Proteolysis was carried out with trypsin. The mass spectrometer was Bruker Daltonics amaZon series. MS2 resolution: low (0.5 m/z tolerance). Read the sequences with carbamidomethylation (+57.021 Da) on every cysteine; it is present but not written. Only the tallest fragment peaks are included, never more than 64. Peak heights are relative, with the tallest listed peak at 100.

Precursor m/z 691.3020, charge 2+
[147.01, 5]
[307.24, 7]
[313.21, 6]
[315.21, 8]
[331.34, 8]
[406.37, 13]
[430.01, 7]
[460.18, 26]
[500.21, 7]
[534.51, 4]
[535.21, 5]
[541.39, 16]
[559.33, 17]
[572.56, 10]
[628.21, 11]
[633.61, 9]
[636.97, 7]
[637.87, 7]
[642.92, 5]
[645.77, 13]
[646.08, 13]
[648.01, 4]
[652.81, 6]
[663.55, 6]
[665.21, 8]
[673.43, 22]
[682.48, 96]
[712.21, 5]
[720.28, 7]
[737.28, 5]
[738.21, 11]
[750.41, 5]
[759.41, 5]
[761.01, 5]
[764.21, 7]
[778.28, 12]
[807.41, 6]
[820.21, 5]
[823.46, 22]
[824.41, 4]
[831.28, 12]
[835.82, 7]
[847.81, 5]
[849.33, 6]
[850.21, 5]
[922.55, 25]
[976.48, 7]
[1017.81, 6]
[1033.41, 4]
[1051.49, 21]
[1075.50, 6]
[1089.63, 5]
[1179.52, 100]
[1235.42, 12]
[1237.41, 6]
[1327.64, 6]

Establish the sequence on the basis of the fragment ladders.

For the precursor at m/z 691.3020 in charge state 2+, the neutral mass is 1380.589 Da.

In the y series, reading runs from the C-terminus and begins at water plus a proton (19.018):
y1 147.01: +127.99 = K/Q
y2 307.24: +160.23 = C(+57.02)
y3 406.37: +99.13 = V
y4 534.51: +128.14 = K/Q
y5 663.55: +129.04 = E
y6 823.46: +159.91 = C(+57.02)
y7 922.55: +99.09 = V
y8 1051.49: +128.94 = E
y9 1179.52: +128.03 = K/Q
Delta mass, final y ion to intact peptide (MH+): 202.08 = perhaps A + M, or D + S, or T + T (order unknown)

b ions: N-terminus first, starting mass one proton (1.007):
b ion 331.34: +330.33 = a stretch that the mass alone does not identify
b ion 460.18: +128.84 = E
b ion 559.33: +99.15 = V
b ion 976.48: +417.15 = a stretch that the mass alone does not identify
b ion 1075.50: +99.02 = V
b ion 1235.42: +159.92 = C(+57.02)
Gap between the last b ion and the whole peptide (MH+, less water): 128.17 = K/Q

What the steps support is <gap 202.08>(K/Q)EVCE(K/Q)VC(K/Q); they leave the rest open.

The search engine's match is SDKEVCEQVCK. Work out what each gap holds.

202.08 = SD (calculated 202.059)
The whole peptide comes to 1380.601 Da, against 1380.589 measured.

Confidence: almost certain, 99%
Peaks accounted for:
ion	m/z
y9	1179.52
parent-H2O++	682.48
b4	460.18
y7	922.55
y6	823.46
y8	1051.49
b5	559.33
b5-H2O	541.39
y3	406.37
b10	1235.42
b7-NH3	831.28
b3	331.34
b8	976.48
y2	307.24
b3-H2O	313.21
b9	1075.50
y5	663.55
y1	147.01
y8-H2O	1033.41
y10++	648.01
y4	534.51
y6 isotope	824.41